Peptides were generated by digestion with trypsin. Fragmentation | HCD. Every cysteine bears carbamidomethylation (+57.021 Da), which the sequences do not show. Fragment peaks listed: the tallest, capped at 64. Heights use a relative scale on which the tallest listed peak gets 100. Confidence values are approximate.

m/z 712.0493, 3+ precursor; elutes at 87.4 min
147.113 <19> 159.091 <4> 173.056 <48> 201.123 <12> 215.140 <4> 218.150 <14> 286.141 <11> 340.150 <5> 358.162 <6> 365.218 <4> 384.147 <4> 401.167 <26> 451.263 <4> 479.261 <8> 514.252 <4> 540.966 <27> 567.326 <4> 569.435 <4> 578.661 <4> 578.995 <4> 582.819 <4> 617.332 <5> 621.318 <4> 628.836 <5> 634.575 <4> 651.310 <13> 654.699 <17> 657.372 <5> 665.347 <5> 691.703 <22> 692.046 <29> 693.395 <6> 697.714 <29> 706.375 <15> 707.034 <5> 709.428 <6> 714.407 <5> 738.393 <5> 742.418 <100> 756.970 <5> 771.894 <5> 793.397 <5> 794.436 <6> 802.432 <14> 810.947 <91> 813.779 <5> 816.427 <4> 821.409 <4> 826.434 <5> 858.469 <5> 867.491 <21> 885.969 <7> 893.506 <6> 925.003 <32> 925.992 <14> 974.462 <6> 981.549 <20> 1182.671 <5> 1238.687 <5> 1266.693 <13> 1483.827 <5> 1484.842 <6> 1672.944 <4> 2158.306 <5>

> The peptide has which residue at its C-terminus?
K, lysine.

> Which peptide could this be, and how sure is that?
(+43.01)-ELDLHGLYTRVTTLGGFAK - 99%

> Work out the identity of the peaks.
147.113 [y1 +K], 218.150 [y2 +A], 365.218 [y3 +F], 479.261 [y5 +GG], 693.395 [y7 +TL], 794.436 [y8 +T], 893.506 [y9 +V], 1483.827 [y14], 742.418 [y14++], 810.947 [y15++ +H], 867.491 [y16++ +L], 578.661 [y16+++], 925.003 [y17++ +D], 981.549 [y18++ +L], 654.699 [y18+++], 173.056 [b1 +(+43.01)-E], 286.141 [b2 +L], 401.167 [b3 +D], 514.252 [b4 +L], 651.310 [b5 +H], 821.409 [b7 +GL], 621.318 [b10++ +YTR], 771.894 [b13++ +VTT], 201.123 [y2-NH3], 802.432 [y15-NH3++], 706.375 [precursor-NH3+++], 215.140 [internal-TL], 578.995 [y16+++ isotope], 1484.842 [y14 isotope]